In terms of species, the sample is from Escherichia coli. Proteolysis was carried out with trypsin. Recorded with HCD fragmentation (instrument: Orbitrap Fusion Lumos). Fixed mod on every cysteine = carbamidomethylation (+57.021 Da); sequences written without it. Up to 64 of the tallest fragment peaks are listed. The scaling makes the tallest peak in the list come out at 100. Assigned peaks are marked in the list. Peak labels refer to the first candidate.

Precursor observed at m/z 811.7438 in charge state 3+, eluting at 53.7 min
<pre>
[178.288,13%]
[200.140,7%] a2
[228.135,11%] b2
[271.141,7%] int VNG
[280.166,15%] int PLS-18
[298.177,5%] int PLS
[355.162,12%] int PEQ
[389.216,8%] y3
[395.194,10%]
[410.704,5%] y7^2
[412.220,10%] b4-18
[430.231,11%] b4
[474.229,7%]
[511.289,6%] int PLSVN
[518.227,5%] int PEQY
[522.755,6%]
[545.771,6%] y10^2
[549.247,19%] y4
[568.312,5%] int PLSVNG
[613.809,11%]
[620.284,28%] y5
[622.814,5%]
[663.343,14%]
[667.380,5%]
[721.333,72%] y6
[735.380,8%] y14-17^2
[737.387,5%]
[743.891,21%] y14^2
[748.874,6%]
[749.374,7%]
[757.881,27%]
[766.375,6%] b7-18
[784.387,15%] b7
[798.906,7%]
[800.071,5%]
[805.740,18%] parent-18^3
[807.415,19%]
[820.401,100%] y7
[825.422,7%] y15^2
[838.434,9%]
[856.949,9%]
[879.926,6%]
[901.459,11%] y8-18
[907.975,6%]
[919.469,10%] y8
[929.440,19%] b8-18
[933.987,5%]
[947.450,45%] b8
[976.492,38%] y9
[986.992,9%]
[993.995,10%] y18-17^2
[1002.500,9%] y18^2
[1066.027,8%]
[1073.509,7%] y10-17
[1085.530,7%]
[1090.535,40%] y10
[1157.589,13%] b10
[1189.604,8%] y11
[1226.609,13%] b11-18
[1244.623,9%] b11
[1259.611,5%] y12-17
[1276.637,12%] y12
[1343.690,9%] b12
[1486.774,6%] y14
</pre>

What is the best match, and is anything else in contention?
1. QVTTPEQYPLSVNGVVTACNQK (0.99)

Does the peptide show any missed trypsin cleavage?
No site was missed.

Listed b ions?
b2, b4, b7, b8, b10, b11 and b12.

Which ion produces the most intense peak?
m/z 820.401 is y7: the last 7 residues (VTACNQK), charge 1+.

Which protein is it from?
UPF0502 protein YceH (yceH, Q8X8M9), residues 20 to 41.